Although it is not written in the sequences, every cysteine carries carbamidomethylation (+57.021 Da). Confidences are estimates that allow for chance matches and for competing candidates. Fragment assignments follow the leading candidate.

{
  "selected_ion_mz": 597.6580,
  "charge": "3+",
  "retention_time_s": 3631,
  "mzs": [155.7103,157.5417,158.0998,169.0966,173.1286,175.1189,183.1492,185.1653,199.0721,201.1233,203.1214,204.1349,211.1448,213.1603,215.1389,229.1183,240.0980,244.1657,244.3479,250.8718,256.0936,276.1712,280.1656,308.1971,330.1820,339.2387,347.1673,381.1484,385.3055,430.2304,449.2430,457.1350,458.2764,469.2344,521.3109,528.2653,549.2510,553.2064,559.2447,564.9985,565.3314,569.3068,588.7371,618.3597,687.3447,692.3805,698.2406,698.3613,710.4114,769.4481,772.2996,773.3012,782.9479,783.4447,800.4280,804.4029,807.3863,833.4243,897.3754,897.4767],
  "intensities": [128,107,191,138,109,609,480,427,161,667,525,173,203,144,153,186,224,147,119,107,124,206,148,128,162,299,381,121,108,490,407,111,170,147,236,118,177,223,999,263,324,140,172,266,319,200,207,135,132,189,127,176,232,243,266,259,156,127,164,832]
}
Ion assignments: y1 at 175.12, y3 at 347.17, y5 at 559.24, y6 at 687.34, y7 at 800.43, y8 at 897.48, y8²⁺ at 449.24, y11²⁺ at 618.36, b2 at 276.17, y14-H3PO4²⁺ at 782.95, b4-H3PO4 at 458.28, p-H3PO4³⁺ at 565.00, internal PLK at 339.24, p-H3PO4³⁺ M+1 at 565.33, y14-H3PO4²⁺ M+1 at 783.44
Match: KFS[Phospho]LPLKPIKPDGDR, 99%
Theoretical neutral mass: 1789.9492 Da
Matched intensity: 40%
Cleavages seen: 8 of 14
From protein: Kinesin-like protein unc-104 (B6RJZ4)
Precursor neutral mass: 1789.952 Da

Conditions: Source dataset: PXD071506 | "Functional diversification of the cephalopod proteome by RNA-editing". Species in the dataset: Homo sapiens and Doryteuthis pealeii. Enzyme used for proteolysis: trypsin. Spectra were acquired by HCD fragmentation; the instrument was Orbitrap Exploris 480.